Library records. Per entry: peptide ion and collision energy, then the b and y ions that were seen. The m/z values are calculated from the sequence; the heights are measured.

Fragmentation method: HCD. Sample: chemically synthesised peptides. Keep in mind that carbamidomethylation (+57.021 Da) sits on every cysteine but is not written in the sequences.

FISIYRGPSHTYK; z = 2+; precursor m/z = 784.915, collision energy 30
147.113(43) y_1
261.160(48) b_2
310.176(86) y_2
348.192(36) b_3
411.224(80) y_3
579.806(45) b_10++
611.322(35) y_10++
630.330(100) b_11++
654.838(66) y_11++
711.380(18) y_12++
711.862(86) b_12++
780.440(35) b_6
789.389(17) y_7
945.490(12) y_8
1021.547(17) b_9
1108.553(32) y_9
1158.605(78) b_10
1259.653(37) b_11
1308.670(93) y_11

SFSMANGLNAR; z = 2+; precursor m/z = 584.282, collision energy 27
175.119(4) y_1
235.108(44) b_2
246.156(5) y_2
322.140(34) b_3
322.677(1) y_6++
358.196(2) y_7++
360.199(14) y_3
423.716(4) y_8++
453.180(2) b_4
467.232(9) y_9++
473.283(7) y_4
524.217(4) b_5
530.305(33) y_5
540.766(2) y_10++
638.260(1) b_6
644.347(66) y_6
695.282(1) b_7
715.385(85) y_7
808.366(1) b_8
846.425(34) y_8
922.409(1) b_9
933.457(100) y_9
993.446(1) b_10
1080.526(1) y_10

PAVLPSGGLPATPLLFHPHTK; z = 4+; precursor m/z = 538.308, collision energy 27
147.113(1) y_1
169.097(11) b_2
248.160(2) y_2
268.166(6) b_3
310.169(1) y_5++
381.250(9) b_4
383.703(1) y_6++
385.219(2) y_3
440.245(1) y_7++
453.591(84) y_12+++
478.302(1) b_5
482.272(12) y_4
491.286(1) y_13+++
496.787(1) y_8++
510.293(1) y_14+++
545.314(18) y_9++
565.334(2) b_6
590.661(1) y_17+++
595.838(16) y_10++
619.331(4) y_5
622.356(4) b_7
631.356(6) y_11++
661.379(7) y_19+++
679.377(75) b_8
679.883(100) y_12++
736.425(1) y_13++
766.399(6) y_6
792.461(12) b_9
879.484(3) y_7
992.568(1) y_8
1089.620(13) y_9
1190.668(1) y_10
1261.705(1) y_11

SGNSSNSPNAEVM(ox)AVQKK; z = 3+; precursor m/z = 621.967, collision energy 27
145.061(15) b_2
147.113(6) y_1
259.104(20) b_3
275.208(5) y_2
346.136(21) b_4
403.266(4) y_3
410.241(9) y_7++
433.168(5) b_5
615.829(66) y_11++
659.345(50) y_12++
716.367(61) y_13++
720.407(9) y_6
759.883(100) y_14++
803.399(88) y_15++
819.476(6) y_7
860.420(15) y_16++
888.931(5) y_17++
1230.651(4) y_11

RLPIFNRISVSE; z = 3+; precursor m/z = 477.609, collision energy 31
148.060(82) y_1
184.126(3) b_3++
235.092(74) y_2
270.192(20) b_2
334.161(2) y_3
367.245(2) b_3
371.224(1) b_6++
449.275(35) b_7++
480.329(24) b_4
505.817(9) b_8++
549.333(100) b_9++
598.867(73) b_10++
627.398(16) b_5
642.383(73) b_11++
690.378(3) y_6
804.421(9) y_7
951.489(5) y_8
1010.626(1) b_8
1097.658(2) b_9
1196.726(1) b_10

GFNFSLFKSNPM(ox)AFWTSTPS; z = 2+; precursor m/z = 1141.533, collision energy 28
203.103(100) y_2
205.097(6) b_2
304.150(17) y_3
319.140(12) b_3
391.182(2) y_4
466.208(7) b_4
492.230(4) y_5
553.241(5) b_5
666.325(8) b_6
678.309(7) y_6
693.829(3) b_12++
729.348(9) b_13++
802.882(5) b_14++
813.393(13) b_7
865.416(2) y_15++
895.922(7) b_15++
896.415(12) y_8
941.488(3) b_8
946.445(7) b_16++
1028.520(7) b_9
1140.503(3) y_10
1142.563(52) b_10
1239.616(3) b_11
1386.651(3) b_12
1457.688(5) b_13
1469.673(4) y_13
1604.757(6) b_14
1729.825(2) y_15
1790.836(3) b_15

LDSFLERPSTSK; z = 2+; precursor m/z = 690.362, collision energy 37
147.113(40) y_1
229.118(94) b_2
234.145(32) y_2
316.150(41) b_3
335.193(12) y_3
422.225(7) y_4
459.256(9) y_8++
463.219(7) b_4
519.277(38) y_5
532.790(12) y_9++
576.303(35) b_5
576.306(35) y_10++
617.309(2) b_11++
633.820(17) y_11++
675.378(36) y_6
705.345(2) b_6
804.421(72) y_7
861.446(13) b_7
917.505(100) y_8
1045.531(5) b_9
1064.573(38) y_9
1146.579(6) b_10
1151.605(67) y_10
1233.611(5) b_11
1266.632(44) y_11

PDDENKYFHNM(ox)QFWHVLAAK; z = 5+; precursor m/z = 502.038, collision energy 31
147.113(68) y_1
213.087(19) b_2
218.150(43) y_2
289.187(43) y_3
319.703(27) y_6++
328.114(56) b_3
382.833(11) b_9+++
402.271(100) y_4
412.742(9) y_7++
416.218(5) y_10+++
420.848(18) b_10+++
457.157(31) b_4
469.859(5) b_11+++
486.277(9) y_8++
499.919(20) y_12+++
501.340(68) y_5
505.217(6) b_8++
548.942(19) y_13+++
571.199(10) b_5
573.746(20) b_9++
603.296(94) y_14+++
623.824(12) y_10++
630.768(7) b_10++
638.398(39) y_6
645.994(6) y_15+++
669.281(27) b_15+++
680.845(9) y_11++
699.294(8) b_6
739.999(9) b_17+++
768.315(12) b_12++
824.478(13) y_7
841.849(10) b_13++
934.888(14) b_14++

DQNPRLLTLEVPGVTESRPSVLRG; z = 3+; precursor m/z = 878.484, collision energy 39
232.140(9) y_2
244.093(65) b_2
306.148(11) b_5++
358.136(15) b_3
419.233(14) b_7++
436.259(77) y_8++
469.756(15) b_8++
551.304(9) y_10++
611.290(7) b_5
628.378(96) y_6
640.354(6) b_11++
677.875(65) y_13++
724.374(7) b_6
727.410(59) y_14++
791.931(22) y_15++
837.458(17) b_7
848.473(15) y_16++
898.997(37) y_17++
938.505(30) b_8
955.539(34) y_18++
1012.081(27) y_19++
1051.589(23) b_9
1180.632(100) b_10
1279.700(15) b_11
1279.706(15) b_23++
1354.744(8) y_13

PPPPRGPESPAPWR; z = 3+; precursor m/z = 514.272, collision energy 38
175.119(18) y_1
195.113(4) b_2
229.629(1) y_3++
313.674(2) y_5++
357.190(1) y_6++
414.722(1) b_8++
458.251(9) y_3
498.749(1) y_9++
529.288(3) y_4
542.283(1) b_11++
576.799(5) y_10++
625.325(30) y_11++
626.341(12) y_5
673.852(100) y_12++
713.373(10) y_6
722.378(61) y_13++
828.436(1) b_8
842.416(1) y_7
915.468(1) b_9
939.468(2) y_8
996.490(8) y_9
1249.644(1) y_11

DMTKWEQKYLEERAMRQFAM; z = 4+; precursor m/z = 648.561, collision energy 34
150.058(40) y_1
221.095(13) y_2
247.075(17) b_2
348.122(7) b_3
505.755(3) y_8++
558.281(7) y_13+++
570.276(41) y_9++
605.782(3) b_9++
634.797(15) y_10++
691.339(46) y_11++
706.008(21) y_16+++
748.707(22) y_17+++
772.871(100) y_12++
782.389(52) y_18+++
791.339(9) b_6
836.919(28) y_13++
900.948(12) y_14++
919.398(6) b_7
965.469(20) y_15++
1058.509(36) y_16++

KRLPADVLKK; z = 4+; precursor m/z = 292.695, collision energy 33
130.102(28) y_3+++
147.113(88) y_1
244.184(9) y_4++
248.174(7) b_4++
275.208(100) y_2
285.203(22) b_2
341.206(11) b_6++
388.292(56) y_3
398.287(10) b_3
487.360(19) y_4
566.377(16) b_5
602.387(22) y_5
673.424(16) y_6
681.404(27) b_6

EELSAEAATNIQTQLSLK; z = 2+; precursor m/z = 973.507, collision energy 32
147.113(22) y_1
259.092(100) b_2
347.229(51) y_3
460.313(23) y_4
588.372(31) y_5
689.419(75) y_6
817.478(38) y_7
930.562(36) y_8
1044.605(41) y_9
1145.652(80) y_10
1216.690(73) y_11
1287.727(71) y_12
1416.769(56) y_13
1574.838(27) y_15

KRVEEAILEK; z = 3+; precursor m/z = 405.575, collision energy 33
147.113(98) y_1
257.161(4) b_4++
276.155(65) y_2
285.203(7) b_2
321.682(7) b_5++
357.201(23) b_6++
389.239(100) y_3
413.743(10) b_7++
502.324(39) y_4
513.314(14) b_4
543.811(13) y_9++
573.361(22) y_5
642.357(34) b_5
702.403(7) y_6
713.394(85) b_6
826.478(57) b_7
939.562(5) b_8